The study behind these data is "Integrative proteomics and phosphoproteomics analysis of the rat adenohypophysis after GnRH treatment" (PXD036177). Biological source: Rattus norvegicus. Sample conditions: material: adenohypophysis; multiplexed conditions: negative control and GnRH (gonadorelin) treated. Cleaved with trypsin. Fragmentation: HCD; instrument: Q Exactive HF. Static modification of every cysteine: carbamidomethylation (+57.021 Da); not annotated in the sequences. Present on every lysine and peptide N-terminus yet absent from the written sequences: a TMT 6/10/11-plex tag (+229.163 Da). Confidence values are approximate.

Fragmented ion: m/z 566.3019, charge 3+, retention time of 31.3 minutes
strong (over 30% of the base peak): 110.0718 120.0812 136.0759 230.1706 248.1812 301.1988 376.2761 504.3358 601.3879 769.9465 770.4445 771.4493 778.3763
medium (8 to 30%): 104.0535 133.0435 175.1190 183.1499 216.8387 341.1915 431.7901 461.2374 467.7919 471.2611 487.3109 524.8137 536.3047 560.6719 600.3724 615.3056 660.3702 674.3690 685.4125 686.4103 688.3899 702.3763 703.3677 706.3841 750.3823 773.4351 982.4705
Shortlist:
1) CAPGYFGNPQK: secure, 99%
Modifications: only the fixed ones
Elemental formula: C71[13C]8H119N17[15N]2O20S
Calculated mass: 1695.8809 Da
Mass error: +1.8 ppm
Explained intensity: 54%
Cleavages seen: 7 of 10
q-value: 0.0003
Source protein: Laminin subunit alpha 3 (Lama3, A0A1B0GWM3)
Taxon: Rattus norvegicus
Measured neutral mass: 1695.884 Da
Residues the ladder does not order: C1-A2, P3-G4, F6-G7
Annotation: [(376.2761, "y1"), (504.3358, "y2"), (601.3879, "y3"), (301.1988, "y3^2+"), (461.2374, "b2"), (615.3056, "b4"), (778.3763, "b5"), (982.4705, "b7"), (487.3109, "y2-17"), (750.3823, "a5"), (120.0812, "Imm-F"), (133.0435, "Imm-C(cam)"), (136.0759, "Imm-Y"), (230.1706, "tag ion")]